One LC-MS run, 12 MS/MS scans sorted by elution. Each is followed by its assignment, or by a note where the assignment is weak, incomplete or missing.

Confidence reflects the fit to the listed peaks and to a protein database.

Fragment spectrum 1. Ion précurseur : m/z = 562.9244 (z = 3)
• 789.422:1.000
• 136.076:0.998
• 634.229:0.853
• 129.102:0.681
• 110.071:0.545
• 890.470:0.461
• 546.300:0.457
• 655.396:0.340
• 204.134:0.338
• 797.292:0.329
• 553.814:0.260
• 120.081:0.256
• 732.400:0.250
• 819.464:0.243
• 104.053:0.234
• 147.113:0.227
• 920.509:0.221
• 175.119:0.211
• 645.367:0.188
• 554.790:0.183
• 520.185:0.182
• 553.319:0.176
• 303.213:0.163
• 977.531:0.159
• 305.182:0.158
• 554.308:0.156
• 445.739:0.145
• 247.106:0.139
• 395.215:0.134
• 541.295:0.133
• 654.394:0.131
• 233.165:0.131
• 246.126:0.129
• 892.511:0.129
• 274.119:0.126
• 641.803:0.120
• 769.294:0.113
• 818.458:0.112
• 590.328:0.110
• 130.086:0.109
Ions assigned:
m/z 104.053: imm(M)
m/z 136.076: imm(Y)
m/z 175.119: y1
m/z 274.119: b2-H2O
m/z 303.213: y2
m/z 395.215: y7^2+
m/z 445.739: y8^2+
m/z 520.185: b4
m/z 546.300: y4
m/z 634.229: b5
m/z 645.367: y5
m/z 732.400: y6
m/z 769.294: a6
m/z 789.422: y7
m/z 797.292: b6
m/z 890.470: y8
Rank 1: QYMD(-18.01)NYTGSVNEKR, probability 0.45

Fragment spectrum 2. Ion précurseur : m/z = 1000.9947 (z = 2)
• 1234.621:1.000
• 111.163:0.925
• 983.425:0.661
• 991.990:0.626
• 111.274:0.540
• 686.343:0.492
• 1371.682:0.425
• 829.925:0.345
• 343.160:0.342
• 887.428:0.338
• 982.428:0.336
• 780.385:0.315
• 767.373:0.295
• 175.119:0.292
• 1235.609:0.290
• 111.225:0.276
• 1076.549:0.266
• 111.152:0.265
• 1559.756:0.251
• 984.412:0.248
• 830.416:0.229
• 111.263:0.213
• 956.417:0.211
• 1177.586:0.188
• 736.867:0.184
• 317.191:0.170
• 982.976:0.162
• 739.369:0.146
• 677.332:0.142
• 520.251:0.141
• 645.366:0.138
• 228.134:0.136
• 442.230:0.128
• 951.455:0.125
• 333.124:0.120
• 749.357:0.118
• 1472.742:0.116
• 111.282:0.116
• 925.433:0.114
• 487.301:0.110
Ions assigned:
m/z 175.119: y1
m/z 228.134: b2
m/z 317.191: y3
m/z 333.124: internal TGC(+71.04)
m/z 343.160: b3
m/z 442.230: b4
m/z 487.301: y5
m/z 645.366: y7
m/z 677.332: y14-H2O^2+
m/z 686.343: y14^2+
m/z 736.867: y15^2+
m/z 739.369: a7
m/z 749.357: b7-H2O
m/z 767.373: b7
m/z 780.385: y16^2+
m/z 829.925: y17^2+
m/z 887.428: y18^2+
m/z 925.433: b9
m/z 951.455: y19^2+
m/z 991.990: precursor-H2O^2+
m/z 1076.549: y11
m/z 1177.586: y12
m/z 1234.621: y13
m/z 1371.682: y14
m/z 1472.742: y15
m/z 1559.756: y16
Rank 1: VQDVSTHGTGC(+71.04)SLSAAVAAR, probability 0.70

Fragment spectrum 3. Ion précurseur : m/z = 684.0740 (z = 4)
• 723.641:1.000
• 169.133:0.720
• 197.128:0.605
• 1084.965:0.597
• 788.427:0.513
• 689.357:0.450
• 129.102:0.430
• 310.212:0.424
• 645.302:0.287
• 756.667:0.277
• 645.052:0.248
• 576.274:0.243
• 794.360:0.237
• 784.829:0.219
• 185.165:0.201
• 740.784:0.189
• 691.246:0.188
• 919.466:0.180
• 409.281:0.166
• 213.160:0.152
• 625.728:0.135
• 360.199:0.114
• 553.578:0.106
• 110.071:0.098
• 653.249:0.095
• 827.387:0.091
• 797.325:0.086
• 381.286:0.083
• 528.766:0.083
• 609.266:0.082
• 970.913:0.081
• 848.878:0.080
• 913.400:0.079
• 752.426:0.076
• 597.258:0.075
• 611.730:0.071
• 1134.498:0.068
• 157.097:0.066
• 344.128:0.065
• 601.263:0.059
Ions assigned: no assignments
Rank 1: unknown

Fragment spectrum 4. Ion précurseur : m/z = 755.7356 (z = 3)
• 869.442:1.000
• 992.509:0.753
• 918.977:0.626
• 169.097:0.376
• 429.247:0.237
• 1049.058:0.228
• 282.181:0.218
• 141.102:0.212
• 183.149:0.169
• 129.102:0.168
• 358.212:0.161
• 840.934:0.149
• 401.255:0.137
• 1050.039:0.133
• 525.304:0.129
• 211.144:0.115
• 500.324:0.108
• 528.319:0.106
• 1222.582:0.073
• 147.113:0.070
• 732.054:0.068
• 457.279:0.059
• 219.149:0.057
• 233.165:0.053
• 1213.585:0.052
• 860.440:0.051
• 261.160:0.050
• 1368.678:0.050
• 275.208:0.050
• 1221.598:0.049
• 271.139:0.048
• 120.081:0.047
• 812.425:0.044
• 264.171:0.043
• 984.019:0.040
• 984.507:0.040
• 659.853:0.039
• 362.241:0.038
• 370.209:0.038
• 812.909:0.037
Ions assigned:
m/z 120.081: imm(F)
m/z 129.102: y1-H2O
m/z 141.102: a2
m/z 147.113: y1
m/z 169.097: b2
m/z 183.149: internal PI-CO
m/z 211.144: internal PI
m/z 233.165: internal IF-CO
m/z 261.160: internal IF
m/z 264.171: b3-H2O
m/z 271.139: internal VGGG
m/z 275.208: y2
m/z 282.181: b3
m/z 358.212: internal PIF
m/z 362.241: y3
m/z 401.255: a4
m/z 429.247: b4
m/z 457.279: internal PIFV
m/z 500.324: a5
m/z 525.304: y4
m/z 528.319: b5
m/z 732.054: y20^3+
m/z 812.425: y14^2+
m/z 840.934: y15^2+
m/z 860.440: y16-H2O^2+
m/z 869.442: y16^2+
m/z 918.977: y17^2+
m/z 992.509: y18^2+
m/z 1049.058: y19^2+
m/z 1221.598: y10
m/z 1368.678: y11
Rank 1: APIFVGGGVVFGPRPC(+71.04)DYSKK, probability 0.70

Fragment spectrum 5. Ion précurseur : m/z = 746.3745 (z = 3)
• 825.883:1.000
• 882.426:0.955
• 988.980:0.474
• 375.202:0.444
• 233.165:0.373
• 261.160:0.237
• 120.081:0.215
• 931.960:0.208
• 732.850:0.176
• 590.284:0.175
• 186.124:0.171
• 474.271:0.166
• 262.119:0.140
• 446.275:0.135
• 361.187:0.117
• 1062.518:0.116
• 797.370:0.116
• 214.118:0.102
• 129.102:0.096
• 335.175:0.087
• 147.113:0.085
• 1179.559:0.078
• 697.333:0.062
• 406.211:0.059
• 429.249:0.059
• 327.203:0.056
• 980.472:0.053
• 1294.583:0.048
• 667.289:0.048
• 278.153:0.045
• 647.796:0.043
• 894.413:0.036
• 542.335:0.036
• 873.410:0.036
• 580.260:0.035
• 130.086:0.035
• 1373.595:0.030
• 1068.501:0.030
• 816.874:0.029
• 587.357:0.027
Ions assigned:
m/z 120.081: imm(F)
m/z 129.102: y1-H2O
m/z 130.086: y1-NH3
m/z 147.113: y1
m/z 186.124: internal NV-CO
m/z 214.118: internal NV
m/z 233.165: a2
m/z 261.160: b2
m/z 262.119: internal FN
m/z 278.153: y2
m/z 327.203: internal NVL
m/z 335.175: y3
m/z 361.187: internal FNV
m/z 375.202: b3
m/z 406.211: y4
m/z 446.275: a4
m/z 474.271: b4
m/z 580.260: y5
m/z 587.357: b5
m/z 590.284: y11^2+
m/z 647.796: y12^2+
m/z 667.289: y6
m/z 697.333: y13^2+
m/z 732.850: y14^2+
m/z 797.370: y15^2+
m/z 816.874: y16-H2O^2+
m/z 825.883: y16^2+
m/z 882.426: y17^2+
m/z 894.413: y9
m/z 931.960: y18^2+
m/z 988.980: y19^2+
m/z 1062.518: y20^2+
m/z 1179.559: y11
m/z 1294.583: y12
Rank 1: IFNVLGEAVDERGGLSC(+71.04)AGMK, probability 0.90
Chemical formula: C95H157N27O31S2; Error: +1.6 ppm; Stretches of unproven order: E11-R12, G13-L15

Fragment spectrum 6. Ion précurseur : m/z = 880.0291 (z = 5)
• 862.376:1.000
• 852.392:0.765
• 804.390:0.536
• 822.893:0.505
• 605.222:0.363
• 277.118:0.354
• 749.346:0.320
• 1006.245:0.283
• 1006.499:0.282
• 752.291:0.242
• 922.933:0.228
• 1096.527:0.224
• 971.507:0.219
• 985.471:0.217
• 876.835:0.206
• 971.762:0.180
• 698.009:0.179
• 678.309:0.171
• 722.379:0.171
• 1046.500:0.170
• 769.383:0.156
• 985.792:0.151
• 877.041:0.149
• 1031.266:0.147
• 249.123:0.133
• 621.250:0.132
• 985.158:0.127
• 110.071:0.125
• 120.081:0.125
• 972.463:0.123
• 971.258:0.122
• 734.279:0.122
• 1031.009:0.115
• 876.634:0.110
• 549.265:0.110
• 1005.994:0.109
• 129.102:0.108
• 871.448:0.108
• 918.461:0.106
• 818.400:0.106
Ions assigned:
m/z 110.071: imm(H)
m/z 120.081: imm(F)
m/z 249.123: a2
m/z 277.118: b2
m/z 698.009: b18^3+
m/z 722.379: b12^2+
m/z 769.383: b20^3+
m/z 822.893: y15^2+
m/z 876.634: precursor-NH3^5+
m/z 876.835: precursor-NH3^5+ isotope
m/z 877.041: precursor-NH3^5+ 2nd isotope
m/z 922.933: y17^2+
m/z 972.463: y18^2+
m/z 1046.500: b18^2+
m/z 1096.527: y20^2+
Rank 1: FEVPSRLEKIEDPNDANHLTFVAEPFEN(-17.03)GYGHTLGNSLR, probability 0.15; alternatively FEVPSRLEKIEDPNDANHLTFVAEPFENGYGHTLGN(-17.03)SLR, probability 0.15
The doubt is over which residue is modified.

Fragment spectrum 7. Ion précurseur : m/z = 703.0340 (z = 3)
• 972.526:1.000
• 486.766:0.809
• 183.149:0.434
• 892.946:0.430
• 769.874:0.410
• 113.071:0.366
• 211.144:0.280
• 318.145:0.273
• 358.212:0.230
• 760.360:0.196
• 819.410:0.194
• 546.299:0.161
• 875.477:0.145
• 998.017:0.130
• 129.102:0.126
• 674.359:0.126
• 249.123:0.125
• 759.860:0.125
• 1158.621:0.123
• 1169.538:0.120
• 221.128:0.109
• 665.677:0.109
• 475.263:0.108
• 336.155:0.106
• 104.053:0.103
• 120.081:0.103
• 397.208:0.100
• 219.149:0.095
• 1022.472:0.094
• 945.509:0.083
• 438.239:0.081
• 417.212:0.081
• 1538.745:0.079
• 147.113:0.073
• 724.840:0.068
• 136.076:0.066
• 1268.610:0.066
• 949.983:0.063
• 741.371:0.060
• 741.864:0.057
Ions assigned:
m/z 104.053: imm(M)
m/z 759.860: y13-NH3^2+
m/z 760.360: y13-NH3^2+ isotope
m/z 819.410: b7
Rank 1: TLIGWM(+15.99)TDREELRGLGSR via the M+1 peak, probability 0.35

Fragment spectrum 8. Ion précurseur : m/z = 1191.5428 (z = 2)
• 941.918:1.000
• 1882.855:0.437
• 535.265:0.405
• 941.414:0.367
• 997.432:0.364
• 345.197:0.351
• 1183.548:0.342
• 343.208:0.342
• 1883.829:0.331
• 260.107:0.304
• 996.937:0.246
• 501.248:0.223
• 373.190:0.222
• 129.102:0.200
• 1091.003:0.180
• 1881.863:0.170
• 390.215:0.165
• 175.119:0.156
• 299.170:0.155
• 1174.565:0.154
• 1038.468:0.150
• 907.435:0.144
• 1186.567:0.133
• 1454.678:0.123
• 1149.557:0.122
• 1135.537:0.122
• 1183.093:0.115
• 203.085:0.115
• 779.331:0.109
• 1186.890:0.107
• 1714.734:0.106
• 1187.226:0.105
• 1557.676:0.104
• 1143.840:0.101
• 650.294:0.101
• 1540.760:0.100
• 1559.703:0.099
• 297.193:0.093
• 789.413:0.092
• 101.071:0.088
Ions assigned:
m/z 101.071: imm(Q)
m/z 175.119: y1
m/z 203.085: b2
m/z 260.107: b3
m/z 299.170: internal GLQ
m/z 345.197: a4
m/z 373.190: b4
m/z 501.248: b5
m/z 535.265: y5
m/z 650.294: y6
m/z 779.331: y7
m/z 907.435: y8
m/z 941.414: y17^2+
m/z 996.937: y18-NH3^2+
m/z 997.432: y18-NH3^2+ isotope
m/z 1038.468: y9
m/z 1557.676: y13
m/z 1881.863: y17
Rank 1: MAGLQPAGVC(+71.04)CEIMKEDGTMAR, probability 0.70

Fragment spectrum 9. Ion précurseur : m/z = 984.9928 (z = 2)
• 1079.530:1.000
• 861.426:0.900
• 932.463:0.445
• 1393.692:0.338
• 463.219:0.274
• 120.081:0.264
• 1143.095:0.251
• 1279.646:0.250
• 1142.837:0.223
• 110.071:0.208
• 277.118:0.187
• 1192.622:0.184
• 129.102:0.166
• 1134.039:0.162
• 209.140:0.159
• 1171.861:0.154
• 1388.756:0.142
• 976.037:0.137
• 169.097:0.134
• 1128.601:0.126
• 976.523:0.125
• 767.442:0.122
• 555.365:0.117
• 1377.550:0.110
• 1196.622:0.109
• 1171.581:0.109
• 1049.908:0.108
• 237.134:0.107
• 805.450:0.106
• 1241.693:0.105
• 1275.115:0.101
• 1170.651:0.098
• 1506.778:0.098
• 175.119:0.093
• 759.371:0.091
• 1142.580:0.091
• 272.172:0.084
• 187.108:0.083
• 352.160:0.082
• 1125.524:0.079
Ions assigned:
m/z 120.081: imm(F)
m/z 169.097: b2-H2O
m/z 175.119: y1
m/z 187.108: b2
m/z 277.118: internal FE
m/z 463.219: b4
m/z 759.371: b7-H2O
m/z 861.426: y7
m/z 932.463: y8
m/z 1079.530: y9
m/z 1192.622: y10
m/z 1279.646: y11
m/z 1393.692: y12
m/z 1506.778: y13
Rank 1: SVFEINSIFAPSLNC(+71.04)TR, probability 0.70

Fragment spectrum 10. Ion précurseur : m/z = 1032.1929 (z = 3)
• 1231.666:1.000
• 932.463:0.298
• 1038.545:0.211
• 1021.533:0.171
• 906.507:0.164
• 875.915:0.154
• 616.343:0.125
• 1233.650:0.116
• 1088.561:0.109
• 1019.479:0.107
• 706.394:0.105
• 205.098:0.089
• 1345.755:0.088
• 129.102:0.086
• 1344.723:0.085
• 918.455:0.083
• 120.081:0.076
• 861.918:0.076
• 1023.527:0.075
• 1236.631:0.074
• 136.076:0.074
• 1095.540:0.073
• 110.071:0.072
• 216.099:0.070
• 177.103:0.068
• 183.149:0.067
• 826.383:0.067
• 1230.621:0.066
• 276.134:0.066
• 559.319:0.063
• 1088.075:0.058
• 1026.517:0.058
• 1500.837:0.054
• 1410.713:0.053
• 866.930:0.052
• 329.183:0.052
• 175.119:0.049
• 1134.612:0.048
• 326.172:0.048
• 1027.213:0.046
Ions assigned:
m/z 120.081: imm(F)
m/z 175.119: y1
m/z 177.103: a2
m/z 205.098: b2
m/z 276.134: b3
m/z 326.172: internal PID
m/z 559.319: y5
m/z 616.343: y11^2+
m/z 706.394: y6
m/z 826.383: b16^2+
m/z 875.915: b17^2+
m/z 906.507: y8
m/z 932.463: b18^2+
m/z 1019.479: b10
m/z 1021.533: y9
m/z 1026.517: precursor-NH3^3+
m/z 1038.545: y19^2+
m/z 1088.075: y20^2+
m/z 1134.612: y10
m/z 1231.666: y11
m/z 1500.837: y14
Rank 1: GFATGDENKVPDMPIGVIPIDSIFSPVTR with a sodium ion in place of a proton (+21.982 Da) (unlocalised), probability 0.90

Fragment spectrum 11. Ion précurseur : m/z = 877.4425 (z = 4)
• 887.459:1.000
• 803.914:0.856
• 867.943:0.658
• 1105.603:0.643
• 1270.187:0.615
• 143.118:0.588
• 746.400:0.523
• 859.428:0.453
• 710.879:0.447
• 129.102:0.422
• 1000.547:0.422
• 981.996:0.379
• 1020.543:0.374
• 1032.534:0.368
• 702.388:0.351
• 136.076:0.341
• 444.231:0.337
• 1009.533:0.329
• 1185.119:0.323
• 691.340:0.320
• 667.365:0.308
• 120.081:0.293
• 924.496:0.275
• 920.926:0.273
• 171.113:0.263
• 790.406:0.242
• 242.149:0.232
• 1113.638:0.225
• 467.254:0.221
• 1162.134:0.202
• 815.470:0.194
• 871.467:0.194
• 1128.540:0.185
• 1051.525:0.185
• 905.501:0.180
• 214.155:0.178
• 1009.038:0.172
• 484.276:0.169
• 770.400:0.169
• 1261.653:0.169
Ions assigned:
m/z 120.081: imm(F)
m/z 136.076: imm(Y)
m/z 214.155: a2
m/z 242.149: b2
m/z 444.231: y8^2+
m/z 467.254: b4-NH3
m/z 484.276: b4
m/z 691.340: y6
m/z 790.406: y7
m/z 859.428: y21^3+
m/z 887.459: y8
Rank 1: QLELIPFSPVYLAHHWEEYTYPVQDVSSR via the M+3 peak, probability 0.60

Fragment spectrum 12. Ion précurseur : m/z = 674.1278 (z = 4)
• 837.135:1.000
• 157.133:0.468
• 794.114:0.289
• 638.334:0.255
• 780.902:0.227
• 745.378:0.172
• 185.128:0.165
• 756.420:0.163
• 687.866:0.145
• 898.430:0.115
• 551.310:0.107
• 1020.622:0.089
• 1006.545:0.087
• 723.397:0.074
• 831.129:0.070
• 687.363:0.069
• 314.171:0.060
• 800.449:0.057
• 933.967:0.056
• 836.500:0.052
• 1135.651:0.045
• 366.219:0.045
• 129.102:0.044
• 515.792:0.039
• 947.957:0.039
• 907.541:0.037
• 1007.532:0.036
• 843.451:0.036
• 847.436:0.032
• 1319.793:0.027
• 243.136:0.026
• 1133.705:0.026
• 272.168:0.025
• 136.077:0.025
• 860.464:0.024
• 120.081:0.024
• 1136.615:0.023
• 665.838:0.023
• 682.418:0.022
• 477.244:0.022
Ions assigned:
m/z 120.081: imm(F)
m/z 157.133: a2
m/z 185.128: b2
m/z 243.136: internal IE
m/z 272.168: y2
m/z 314.171: b3
m/z 366.219: y6^2+
m/z 515.792: y9^2+
m/z 551.310: y10^2+
m/z 638.334: y11^2+
m/z 682.418: b6
m/z 687.866: y12^2+
m/z 723.397: y20^3+
m/z 745.378: y13^2+
m/z 756.420: y21^3+
m/z 780.902: y14^2+
m/z 794.114: y22^3+
m/z 836.500: b8
m/z 837.135: y23^3+
m/z 843.451: y7-NH3
m/z 860.464: y7
m/z 907.541: b9
m/z 1006.545: y19^2+
m/z 1020.622: b10
m/z 1133.705: b11
Rank 1: AIELVRPGALLADVC(+71.04)AAVEGFVRPR, probability 0.75

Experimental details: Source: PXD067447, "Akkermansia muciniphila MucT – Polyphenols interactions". Sampled organism(s): Akkermansia muciniphila ATCC BAA-835. Proteolysis was carried out with trypsin. The fragmentation method was HCD, and the measurements were made on Orbitrap Exploris 480.